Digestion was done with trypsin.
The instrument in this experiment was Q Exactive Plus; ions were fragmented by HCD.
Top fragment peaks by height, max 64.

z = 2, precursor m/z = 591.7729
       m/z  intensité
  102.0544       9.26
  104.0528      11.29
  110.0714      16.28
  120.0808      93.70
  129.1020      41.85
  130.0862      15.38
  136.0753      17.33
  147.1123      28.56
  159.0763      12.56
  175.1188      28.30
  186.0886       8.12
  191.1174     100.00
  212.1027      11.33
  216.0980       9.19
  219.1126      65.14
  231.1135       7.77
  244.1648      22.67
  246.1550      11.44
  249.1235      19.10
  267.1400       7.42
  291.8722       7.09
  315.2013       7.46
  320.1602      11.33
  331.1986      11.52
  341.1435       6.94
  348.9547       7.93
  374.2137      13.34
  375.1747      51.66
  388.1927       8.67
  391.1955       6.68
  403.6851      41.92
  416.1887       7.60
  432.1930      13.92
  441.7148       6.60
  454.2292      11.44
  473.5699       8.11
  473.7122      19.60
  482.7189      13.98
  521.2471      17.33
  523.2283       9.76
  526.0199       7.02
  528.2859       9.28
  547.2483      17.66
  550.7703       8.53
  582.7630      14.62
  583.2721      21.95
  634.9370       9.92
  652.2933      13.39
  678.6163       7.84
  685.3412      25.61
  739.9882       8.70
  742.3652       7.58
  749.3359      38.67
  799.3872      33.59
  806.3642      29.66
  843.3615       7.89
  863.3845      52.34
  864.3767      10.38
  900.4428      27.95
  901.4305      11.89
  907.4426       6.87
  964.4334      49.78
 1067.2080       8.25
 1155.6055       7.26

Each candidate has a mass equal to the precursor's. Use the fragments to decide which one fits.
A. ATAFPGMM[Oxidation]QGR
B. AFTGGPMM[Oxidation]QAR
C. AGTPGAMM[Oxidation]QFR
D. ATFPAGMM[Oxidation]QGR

The answer is B.

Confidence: 95%
Not ruled out: AFTGGPM[Oxidation]MQAR (prob. 5%)
Matched peaks for the leading candidate: imm. M at 104.0528, imm. F at 120.0808, internal-TG at 159.0763, y1 at 175.1188, a2 at 191.1174, internal-GGP at 212.1027, internal-TGG at 216.0980, b2 at 219.1126, internal-FT-H2O at 231.1135, y2 at 246.1550, internal-FT at 249.1235, b3 at 320.1602, y3 at 374.2137, y6 2+ at 375.1747, y7 2+ at 403.6851, b5-H2O at 416.1887, y8 2+ at 432.1930, y9-H2O 2+ at 473.7122, y9 2+ at 482.7189, y4 at 521.2471, y10-H2O 2+ at 547.2483, precursor-H2O 2+ at 582.7630, y5 at 652.2933, y6-CH4SO at 685.3412, y7-CH4SO at 742.3652, y6 at 749.3359, y8-CH4SO at 799.3872, y7 at 806.3642, y8 at 863.3845, y9 at 964.4334